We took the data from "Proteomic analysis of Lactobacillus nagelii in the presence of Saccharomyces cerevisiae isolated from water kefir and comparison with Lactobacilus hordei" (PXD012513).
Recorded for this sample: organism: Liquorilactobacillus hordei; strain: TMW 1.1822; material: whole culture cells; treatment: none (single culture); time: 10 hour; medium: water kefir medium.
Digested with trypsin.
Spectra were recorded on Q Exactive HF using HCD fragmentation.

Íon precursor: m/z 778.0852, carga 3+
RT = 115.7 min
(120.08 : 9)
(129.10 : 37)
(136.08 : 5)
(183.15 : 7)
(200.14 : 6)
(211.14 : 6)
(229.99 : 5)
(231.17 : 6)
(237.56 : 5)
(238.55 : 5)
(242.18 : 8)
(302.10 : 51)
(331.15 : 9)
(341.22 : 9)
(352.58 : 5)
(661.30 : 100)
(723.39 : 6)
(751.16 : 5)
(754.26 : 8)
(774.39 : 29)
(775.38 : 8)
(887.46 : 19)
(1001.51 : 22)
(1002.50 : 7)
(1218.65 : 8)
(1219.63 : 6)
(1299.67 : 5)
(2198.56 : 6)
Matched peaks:
661.30 y5
331.15 y5++
774.39 y6 +L
887.46 y7 +L
1001.51 y8 +N
242.18 b2 +IK
1218.65 b10
723.39 b12++ +IN
183.15 PI-CO internal
211.14 PI internal
341.22 LNI internal
120.08 imm. F
136.08 imm. Y
Putative IDs:
  IKPIYNDFLNINLLPEEMR, probability 0.90
Modified residues: none | Molecular formula: C107H170N26O30S | Mass error: +1.7 ppm | Share of listed intensity explained: 59% | Bonds covered: 6 of 18 | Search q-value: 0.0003 | Species: Liquorilactobacillus hordei | Observed mass: 2331.234 Da | Residues whose order the peaks leave open: I1-K2, P3-N10, P15-R19